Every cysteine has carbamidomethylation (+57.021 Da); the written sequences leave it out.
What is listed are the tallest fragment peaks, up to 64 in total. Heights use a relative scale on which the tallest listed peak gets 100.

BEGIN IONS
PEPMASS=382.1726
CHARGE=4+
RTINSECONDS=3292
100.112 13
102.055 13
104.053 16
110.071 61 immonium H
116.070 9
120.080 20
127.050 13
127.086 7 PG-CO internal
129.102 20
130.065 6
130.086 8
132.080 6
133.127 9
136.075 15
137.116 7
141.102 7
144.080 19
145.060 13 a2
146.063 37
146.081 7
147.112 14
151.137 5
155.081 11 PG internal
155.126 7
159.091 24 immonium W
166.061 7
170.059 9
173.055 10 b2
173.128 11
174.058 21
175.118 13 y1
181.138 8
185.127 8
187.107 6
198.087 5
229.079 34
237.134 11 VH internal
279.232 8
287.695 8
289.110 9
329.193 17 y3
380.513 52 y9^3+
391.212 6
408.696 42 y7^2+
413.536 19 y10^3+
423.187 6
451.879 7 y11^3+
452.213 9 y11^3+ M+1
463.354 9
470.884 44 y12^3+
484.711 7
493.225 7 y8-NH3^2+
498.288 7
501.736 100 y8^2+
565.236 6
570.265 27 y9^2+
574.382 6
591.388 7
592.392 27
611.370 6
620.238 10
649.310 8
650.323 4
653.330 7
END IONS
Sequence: N(deam)GDVHWGNCRPGR
Certainty: confident, 99%
Alternative assignments: none close
PTMs: deamidation on N1
Calculated monoisotopic mass: 1524.6640 Da
Precursor error: -1.8 ppm
Observed mass: 1524.661 Da
Residues whose order the peaks leave open: G7-R10, P11-G12

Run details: Derived from Homo sapiens. Recorded for this sample: material: cultured cells; method: SILAC triplex (light, medium, heavy), Q Exactive HCD DDA; mixed cell types: embryonic stem cells, embryonic stem cell-derived MSC, bone marrow-derived MSC; extract: cytosolic protein fraction; fraction: 10. Enzyme used for proteolysis: trypsin. Ion dissociation was performed by HCD.